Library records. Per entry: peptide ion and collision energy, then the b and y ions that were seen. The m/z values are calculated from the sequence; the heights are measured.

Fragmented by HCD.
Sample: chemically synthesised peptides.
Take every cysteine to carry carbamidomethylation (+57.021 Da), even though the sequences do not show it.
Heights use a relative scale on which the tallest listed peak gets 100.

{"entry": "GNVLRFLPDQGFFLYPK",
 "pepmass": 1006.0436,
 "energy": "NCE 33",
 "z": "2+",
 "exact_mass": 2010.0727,
 "data": [[136.0737, 19, "Imm-Y"], [147.1128, 21, "y1"], [172.0717, 4, "b2"], [244.1656, 100, "y2"], [271.1401, 4, "b3"], [407.2289, 24, "y3"], [520.3130, 3, "y4"], [540.3253, 6, "b5"], [570.8116, 4, "b10++"], [599.3224, 25, "b11++"], [667.3813, 5, "y5"], [672.8566, 9, "b12++"], [687.3937, 5, "b6"], [746.3908, 5, "b13++"], [800.4777, 43, "b7"], [1012.5574, 39, "b9"], [1140.6160, 4, "b10"], [1197.6375, 26, "b11"], [1211.6095, 4, "y10"], [1344.7059, 19, "b12"], [1491.7743, 19, "b13"], [1604.8584, 13, "b14"], [1740.9471, 25, "y14"], [1767.9218, 16, "b15"]]}

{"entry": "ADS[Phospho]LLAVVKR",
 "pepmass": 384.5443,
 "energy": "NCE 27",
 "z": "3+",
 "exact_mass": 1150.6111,
 "data": [[175.1190, 33, "y1"], [187.0713, 16, "b2"], [201.6448, 4, "y3++"], [251.1790, 6, "y4++"], [286.6976, 16, "y5++"], [303.2139, 17, "y2"], [343.2396, 28, "y6++"], [354.0697, 3, "b3"], [399.7816, 9, "y7++"], [402.2823, 46, "y3"], [483.2808, 6, "y8++"], [501.3507, 48, "y4"], [540.7943, 3, "y9++"], [572.3879, 100, "y5"], [685.4719, 46, "y6"], [798.5560, 3, "y7"]]}

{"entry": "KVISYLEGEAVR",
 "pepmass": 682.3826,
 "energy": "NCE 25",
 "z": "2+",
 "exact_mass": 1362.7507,
 "data": [[175.1190, 8, "y1"], [228.1707, 20, "b2"], [274.1874, 3, "y2"], [341.2547, 19, "b3"], [345.2245, 8, "y3"], [428.2867, 6, "b4"], [474.2671, 2, "y4"], [531.2885, 22, "y5"], [568.8010, 3, "y10++"], [591.3501, 12, "b5"], [618.3351, 2, "y11++"], [660.3311, 27, "y6"], [704.4341, 10, "b6"], [773.4152, 33, "y7"], [833.4767, 10, "b7"], [936.4785, 30, "y8"], [1019.5408, 4, "b9"], [1023.5106, 74, "y9"], [1090.5779, 2, "b10"], [1136.5946, 100, "y10"], [1189.6464, 4, "b11"], [1235.6631, 37, "y11"]]}

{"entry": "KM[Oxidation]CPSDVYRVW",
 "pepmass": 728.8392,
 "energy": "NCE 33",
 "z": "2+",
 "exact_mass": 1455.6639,
 "data": [[205.0972, 12, "y1"], [276.1376, 20, "b2"], [304.1656, 4, "y2"], [436.1683, 8, "b3"], [460.2667, 8, "y3"], [511.2587, 11, "y8++"], [577.2601, 9, "b9++"], [591.2740, 14, "y9++"], [623.3300, 16, "y4"], [626.7943, 2, "b10++"], [664.7917, 2, "y10++"], [722.3984, 41, "y5"], [735.2800, 4, "b6"], [834.3484, 2, "b7"], [837.4254, 9, "y6"], [924.4574, 15, "y7"], [1021.5101, 100, "y8"], [1181.5408, 49, "y9"], [1328.5762, 6, "y10"]]}

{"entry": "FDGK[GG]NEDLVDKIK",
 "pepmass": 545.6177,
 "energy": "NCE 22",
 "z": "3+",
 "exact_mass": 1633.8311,
 "data": [[147.1128, 10, "y1"], [260.1969, 6, "y2"], [263.1026, 28, "b2"], [358.2393, 12, "y6++"], [415.7527, 8, "y7++"], [460.6909, 14, "b7++"], [503.3188, 22, "y4"], [517.2329, 11, "b8++"], [602.3872, 33, "y5"], [686.8752, 100, "y11++"], [715.4713, 14, "y6"], [744.3887, 60, "y12++"], [830.4982, 9, "y7"], [920.3745, 20, "b7"]]}

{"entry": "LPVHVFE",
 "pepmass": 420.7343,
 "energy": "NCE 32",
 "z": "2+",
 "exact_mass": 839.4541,
 "data": [[148.0604, 62, "y1"], [211.1441, 5, "b2"], [266.1317, 3, "y4++"], [295.1288, 42, "y2"], [310.2125, 3, "b3"], [364.1923, 100, "y6++"], [394.1973, 3, "y3"], [447.2714, 32, "b4"], [531.2562, 35, "y4"], [546.3398, 18, "b5"], [630.3246, 10, "y5"], [693.4083, 1, "b6"], [727.3774, 36, "y6"]]}

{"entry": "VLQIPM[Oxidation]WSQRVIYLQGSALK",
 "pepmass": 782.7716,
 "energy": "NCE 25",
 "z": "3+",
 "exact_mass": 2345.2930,
 "data": [[147.1128, 1, "y1"], [213.1598, 9, "b2"], [341.2183, 38, "b3"], [454.3024, 7, "b4"], [475.2875, 1, "y5"], [603.3461, 2, "y6"], [628.3344, 1, "b10++"], [677.8687, 3, "b11++"], [731.9225, 2, "y13++"], [824.9621, 2, "y14++"], [879.4935, 4, "y8"], [898.4798, 2, "y15++"], [947.0062, 100, "y16++"], [1003.5482, 22, "y17++"], [1067.5775, 20, "y18++"], [1124.1195, 2, "y19++"]]}

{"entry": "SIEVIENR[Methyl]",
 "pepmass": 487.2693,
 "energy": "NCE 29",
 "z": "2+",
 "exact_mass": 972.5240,
 "data": [[189.1346, 5, "y1"], [201.1234, 39, "b2"], [273.1557, 5, "y4++"], [303.1775, 13, "y2"], [330.1660, 23, "b3"], [429.2344, 4, "b4"], [432.2201, 19, "y3"], [545.3042, 45, "y4"], [644.3726, 44, "y5"], [773.4152, 100, "y6"]]}

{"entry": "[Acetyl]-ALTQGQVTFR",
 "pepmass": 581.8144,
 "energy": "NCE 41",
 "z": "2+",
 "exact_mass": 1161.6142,
 "data": [[175.1190, 45, "y1"], [227.1390, 36, "b2"], [322.1874, 18, "y2"], [328.1867, 8, "b3"], [423.2350, 32, "y3"], [522.3035, 26, "y4"], [650.3621, 14, "y5"], [707.3835, 100, "y6"], [835.4421, 43, "y7"], [936.4897, 30, "y8"]]}

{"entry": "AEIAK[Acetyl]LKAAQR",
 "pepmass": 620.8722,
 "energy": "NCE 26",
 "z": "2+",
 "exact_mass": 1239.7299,
 "data": [[175.1190, 13, "y1"], [201.0870, 27, "b2"], [303.1775, 3, "y2"], [314.1711, 20, "b3"], [374.2146, 18, "y3"], [385.2082, 14, "b4"], [428.7718, 15, "y7++"], [445.2518, 50, "y4"], [464.2903, 53, "y8++"], [520.8324, 100, "y9++"], [555.3137, 25, "b5"], [573.3467, 51, "y5"], [585.3537, 11, "y10++"], [668.3978, 19, "b6"], [686.4308, 55, "y6"], [856.5363, 35, "y7"], [867.5298, 10, "b8"], [927.5734, 43, "y8"], [938.5670, 2, "b9"], [1040.6575, 12, "y9"], [1066.6255, 7, "b10"]]}

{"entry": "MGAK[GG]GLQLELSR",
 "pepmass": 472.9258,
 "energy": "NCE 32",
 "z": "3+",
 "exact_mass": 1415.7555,
 "data": [[175.1190, 15, "y1"], [189.0692, 9, "b2"], [260.1064, 4, "b3"], [262.1510, 17, "y2"], [336.6785, 7, "b6++"], [375.2350, 45, "y3"], [400.7078, 2, "b7++"], [502.2442, 6, "b4"], [504.2776, 84, "y4"], [559.2657, 8, "b5"], [617.3617, 100, "y5"], [643.3647, 6, "y11++"], [672.3497, 33, "b6"], [745.4203, 27, "y6"], [800.4083, 21, "b7"], [858.5043, 3, "y7"], [915.5258, 18, "y8"]]}

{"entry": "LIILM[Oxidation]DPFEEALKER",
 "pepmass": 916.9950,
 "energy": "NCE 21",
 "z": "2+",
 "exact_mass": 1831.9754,
 "data": [[715.4059, 100, "b6"], [747.3689, 50, "y12++"], [803.9109, 100, "y13++"], [1118.5841, 100, "y9"]]}

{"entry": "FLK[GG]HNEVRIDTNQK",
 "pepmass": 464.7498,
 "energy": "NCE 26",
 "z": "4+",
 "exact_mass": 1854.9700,
 "data": [[147.1128, 10, "y1"], [261.1598, 12, "b2"], [320.6819, 8, "b4++"], [380.2087, 2, "b8+++"], [437.7407, 5, "y7++"], [442.2247, 8, "b6++"], [451.9005, 10, "y11+++"], [456.2457, 18, "b10+++"], [487.2749, 27, "y8++"], [489.9283, 3, "b11+++"], [490.2620, 11, "y4"], [503.2976, 2, "b3"], [527.9426, 2, "b12+++"], [532.6132, 100, "y12+++"], [551.7962, 13, "y9++"], [570.3078, 50, "y13+++"], [605.2889, 2, "y5"], [608.8177, 41, "y10++"], [677.3471, 23, "y11++"], [683.8649, 2, "b10++"], [718.3730, 3, "y6"], [734.3888, 9, "b11++"], [791.4102, 8, "b12++"]]}